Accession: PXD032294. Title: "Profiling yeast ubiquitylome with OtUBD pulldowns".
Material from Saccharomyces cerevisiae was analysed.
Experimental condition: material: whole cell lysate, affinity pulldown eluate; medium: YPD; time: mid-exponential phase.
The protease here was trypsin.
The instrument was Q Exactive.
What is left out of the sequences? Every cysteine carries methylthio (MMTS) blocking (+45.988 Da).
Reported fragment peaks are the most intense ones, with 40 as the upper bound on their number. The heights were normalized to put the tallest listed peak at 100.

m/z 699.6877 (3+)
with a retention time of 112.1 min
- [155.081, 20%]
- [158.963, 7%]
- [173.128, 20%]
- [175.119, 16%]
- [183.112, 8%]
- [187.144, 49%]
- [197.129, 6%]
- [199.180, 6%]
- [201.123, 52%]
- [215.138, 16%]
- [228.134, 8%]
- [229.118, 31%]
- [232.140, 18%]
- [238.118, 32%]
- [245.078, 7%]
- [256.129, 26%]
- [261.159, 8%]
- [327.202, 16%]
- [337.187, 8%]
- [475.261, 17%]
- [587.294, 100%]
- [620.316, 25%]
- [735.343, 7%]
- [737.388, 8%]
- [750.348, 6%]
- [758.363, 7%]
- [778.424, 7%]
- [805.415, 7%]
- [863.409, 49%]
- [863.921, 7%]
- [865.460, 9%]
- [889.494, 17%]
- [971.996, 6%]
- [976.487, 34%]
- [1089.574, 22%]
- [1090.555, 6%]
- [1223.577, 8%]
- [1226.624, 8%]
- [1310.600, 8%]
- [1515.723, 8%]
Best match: GPTVQVSSDHLIQDMNLSR (confident, 99%)
Calculated monoisotopic mass: 2096.0321 Da | Bonds covered: 10 of 18 | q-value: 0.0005 | Protein's organism: Saccharomyces cerevisiae | Observed mass: 2096.041 Da
Annotation: 155.08 (b(2)); 175.12 (y(1)); 228.13 (a(3)); 238.12 (b(3)-H2O); 256.13 (b(3)); 327.20 (int(VQV)); 337.19 (b(4)-H2O); 620.32 (y(5)); 735.34 (y(6)); 758.36 (y(13)^2); 863.41 (y(7)); 972.00 (y(17)^2); 976.49 (y(8)); 1089.57 (y(9)); 1226.62 (y(10)); 1515.72 (y(13))